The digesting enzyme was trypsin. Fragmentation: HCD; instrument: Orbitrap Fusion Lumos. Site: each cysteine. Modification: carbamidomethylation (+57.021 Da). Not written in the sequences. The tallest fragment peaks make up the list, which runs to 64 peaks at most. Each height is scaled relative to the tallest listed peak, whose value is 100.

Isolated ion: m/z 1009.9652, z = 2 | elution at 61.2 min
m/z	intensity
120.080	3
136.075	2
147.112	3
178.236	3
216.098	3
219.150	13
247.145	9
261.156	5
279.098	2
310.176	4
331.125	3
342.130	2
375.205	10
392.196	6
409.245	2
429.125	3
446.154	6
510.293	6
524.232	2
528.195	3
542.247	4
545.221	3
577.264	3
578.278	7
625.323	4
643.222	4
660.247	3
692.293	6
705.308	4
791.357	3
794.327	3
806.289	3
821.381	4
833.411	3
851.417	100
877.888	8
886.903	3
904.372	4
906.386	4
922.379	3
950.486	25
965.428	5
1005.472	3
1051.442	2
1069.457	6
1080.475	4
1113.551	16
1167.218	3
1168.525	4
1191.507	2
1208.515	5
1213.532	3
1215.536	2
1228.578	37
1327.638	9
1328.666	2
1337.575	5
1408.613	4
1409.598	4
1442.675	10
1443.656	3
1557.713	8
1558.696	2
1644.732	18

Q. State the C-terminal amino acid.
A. Lysine, written K.

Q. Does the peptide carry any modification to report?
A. No, none to report.

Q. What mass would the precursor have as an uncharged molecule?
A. Mass (neutral) 2017.916 Da, computed as (m/z − 1.00728) × 2.

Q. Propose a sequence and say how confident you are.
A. FVQSDDVDYVPEDTVYK (0.99)

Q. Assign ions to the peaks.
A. 851.417 -> y7; 1228.578 -> y10; 950.486 -> y8; 1644.732 -> y14; 1113.551 -> y9; 219.150 -> a2; 1442.675 -> y12; 375.205 -> b3; 1327.638 -> y11; 247.145 -> b2; 877.888 -> y15-H2O^2; 1557.713 -> y13; 692.293 -> b6; 446.154 -> internal QSDD; 1069.457 -> b9; 510.293 -> y4; 310.176 -> y2; 1168.525 -> b10; 906.386 -> b8; 705.308 -> internal PEDTVY; 542.247 -> internal PEDTV; 625.323 -> y5; 791.357 -> b7; 331.125 -> internal QSD; 147.112 -> y1; 120.080 -> imm F; 577.264 -> b5; 886.903 -> y15^2; 216.098 -> internal QS; 833.411 -> y7-H2O; 342.130 -> internal PED; 409.245 -> y3; 136.075 -> imm Y; 1051.442 -> b9-H2O
Another precursor seems to contribute: YDGNCAEQDGSGWWMNK [z=2] - 261.156 -> y2; 279.098 -> b2; 392.196 -> y3; 578.278 -> y4; 821.381 -> y6; 965.428 -> y8; 1208.515 -> y10